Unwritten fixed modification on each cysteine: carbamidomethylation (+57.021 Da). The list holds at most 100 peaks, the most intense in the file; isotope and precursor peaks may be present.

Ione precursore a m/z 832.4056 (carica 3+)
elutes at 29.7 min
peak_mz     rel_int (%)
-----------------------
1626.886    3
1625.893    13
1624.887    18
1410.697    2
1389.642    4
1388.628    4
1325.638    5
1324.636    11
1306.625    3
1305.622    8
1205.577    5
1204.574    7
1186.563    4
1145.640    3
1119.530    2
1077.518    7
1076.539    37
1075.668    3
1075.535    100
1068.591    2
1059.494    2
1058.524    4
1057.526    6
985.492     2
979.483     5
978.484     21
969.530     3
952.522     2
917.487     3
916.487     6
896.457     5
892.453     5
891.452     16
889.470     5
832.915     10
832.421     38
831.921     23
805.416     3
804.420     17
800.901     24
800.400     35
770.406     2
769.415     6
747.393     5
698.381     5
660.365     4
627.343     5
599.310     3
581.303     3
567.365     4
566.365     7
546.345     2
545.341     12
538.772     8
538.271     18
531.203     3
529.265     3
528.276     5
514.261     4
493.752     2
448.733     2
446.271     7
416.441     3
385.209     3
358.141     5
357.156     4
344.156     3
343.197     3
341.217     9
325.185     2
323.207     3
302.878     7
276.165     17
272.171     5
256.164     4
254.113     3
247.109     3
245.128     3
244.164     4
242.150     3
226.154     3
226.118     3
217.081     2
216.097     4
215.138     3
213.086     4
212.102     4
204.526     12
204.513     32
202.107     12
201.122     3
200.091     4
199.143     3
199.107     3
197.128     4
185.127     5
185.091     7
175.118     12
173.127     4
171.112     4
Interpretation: VASGQALAAFCLTEPSSGSDVASIR via the M+1 peak 75% or none of these 25%
Annotation:
- b2, 171.112
- internal-SI-28, 173.127
- y1, 175.118
- internal-PS, 185.091
- internal-AL, 185.127
- internal-LT-18, 197.128
- internal-SI, 201.122
- internal-LT, 215.138
- internal-ASG, 216.097
- internal-ALA, 256.164
- internal-ASGQ, 344.156
- y4, 446.271
- b6, 514.261
- y11-18^2+, 529.265
- internal-PSSGSD, 531.203
- y11^2+, 538.271
- y11^2+ isotope, 538.772
- y5, 545.341
- y5 isotope, 546.345
- b7, 627.343
- y6, 660.365
- b8, 698.381
- y7, 747.393
- b9, 769.415
- y8, 804.420
- y8 isotope, 805.416
- y9, 891.452
- y9 isotope, 892.453
- b10, 916.487
- b10 isotope, 917.487
- y10, 978.484
- y10 isotope, 979.483
- y11-18, 1057.526
- y11-18 isotope, 1058.524
- b11-17, 1059.494
- y11, 1075.535
- y11 isotope, 1076.539
- y12-18, 1186.563
- y12, 1204.574
- y12 isotope, 1205.577
- y13, 1305.622
- y13 isotope, 1306.625

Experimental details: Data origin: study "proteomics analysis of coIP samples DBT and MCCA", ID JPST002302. Sample from Mus musculus. Sample conditions: genotype: wild type; treatment: anti-MCCA antibody pull-down. Digestion was done with trypsin. Tandem mass spectra were obtained on Q Exactive by means of HCD fragmentation.